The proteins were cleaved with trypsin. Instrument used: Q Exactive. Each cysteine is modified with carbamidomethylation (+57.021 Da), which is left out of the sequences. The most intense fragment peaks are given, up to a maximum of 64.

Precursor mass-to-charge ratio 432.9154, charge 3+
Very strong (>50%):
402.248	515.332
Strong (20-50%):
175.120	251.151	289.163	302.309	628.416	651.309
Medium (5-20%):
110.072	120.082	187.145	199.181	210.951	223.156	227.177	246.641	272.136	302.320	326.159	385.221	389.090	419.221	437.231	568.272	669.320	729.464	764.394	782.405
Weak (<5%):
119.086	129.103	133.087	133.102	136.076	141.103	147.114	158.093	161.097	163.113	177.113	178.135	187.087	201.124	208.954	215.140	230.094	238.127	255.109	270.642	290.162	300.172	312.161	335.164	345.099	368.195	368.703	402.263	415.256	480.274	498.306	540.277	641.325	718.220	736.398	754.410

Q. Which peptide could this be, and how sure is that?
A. HLWMTLIINR (prob. 99%)

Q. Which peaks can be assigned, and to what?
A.
mz,ion
110.072,Imm-H
158.093,y1-NH3
175.120,y1
187.145,TL-CO internal
199.181,LI-CO internal
215.140,TL internal
223.156,a2
227.177,LI internal
251.151,b2
272.136,y2-NH3
289.163,y2
300.172,LW internal
326.159,b5-H2O^2+
335.164,b5^2+
385.221,y3-NH3
402.248,y3
419.221,b3-H2O
437.231,b3
498.306,y4-NH3
515.332,y4
540.277,a4
568.272,b4
628.416,y5
641.325,a5
651.309,b5-H2O
669.320,b5
729.464,y6
754.410,a6
764.394,b6-H2O
782.405,b6